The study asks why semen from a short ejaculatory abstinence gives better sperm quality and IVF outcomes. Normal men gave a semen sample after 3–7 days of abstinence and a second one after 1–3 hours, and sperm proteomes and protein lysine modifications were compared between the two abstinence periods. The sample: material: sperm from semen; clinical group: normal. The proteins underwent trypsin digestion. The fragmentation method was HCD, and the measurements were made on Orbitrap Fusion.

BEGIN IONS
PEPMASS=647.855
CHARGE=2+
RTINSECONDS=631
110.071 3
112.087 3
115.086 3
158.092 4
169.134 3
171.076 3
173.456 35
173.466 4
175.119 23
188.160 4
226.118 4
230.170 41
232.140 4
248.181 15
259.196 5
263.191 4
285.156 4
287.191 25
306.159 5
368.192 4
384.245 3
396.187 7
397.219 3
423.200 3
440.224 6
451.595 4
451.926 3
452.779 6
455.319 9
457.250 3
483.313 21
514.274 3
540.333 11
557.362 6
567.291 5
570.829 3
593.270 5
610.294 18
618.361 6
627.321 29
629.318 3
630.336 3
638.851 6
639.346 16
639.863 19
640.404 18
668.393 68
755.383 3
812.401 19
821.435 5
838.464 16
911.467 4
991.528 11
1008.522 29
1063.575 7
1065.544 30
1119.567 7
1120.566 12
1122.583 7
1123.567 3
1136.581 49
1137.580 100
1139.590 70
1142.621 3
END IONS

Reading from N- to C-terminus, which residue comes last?
It is arginine (R).

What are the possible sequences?
[TMT6plex]-GPVGQP[Oxidation]GPQGR (90%)

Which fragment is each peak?
b5 (668.393), tag ion (230.170), y10 (1008.522), y6 (627.321), b1 (287.191), y1 (175.119), b3 (483.313), y8 (812.401), y6-NH3 (610.294), b7 (838.464), p-NH3++ (639.346), b4 (540.333), a3 (455.319), internal QP[Oxidation]GP (396.187), b9 (1063.575), p-H2O++ (638.851), y4-NH3 (440.224), b7-NH3 (821.435), a1 (259.196), internal VGQ (285.156), y9 (911.467), y2 (232.140), y1-NH3 (158.092), y4 (457.250), R-NH3 immonium (112.087), y7 (755.383), y5 (514.274), b2 (384.245)

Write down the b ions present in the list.
b1, b2, b3, b4, b5, b7 and b9.

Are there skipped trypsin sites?
None present.

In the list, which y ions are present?
y1, y2, y4, y5, y6, y7, y8, y9 and y10.

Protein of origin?
Collagen alpha-2(IX) chain (COL9A2, Q14055), residues 394 to 404.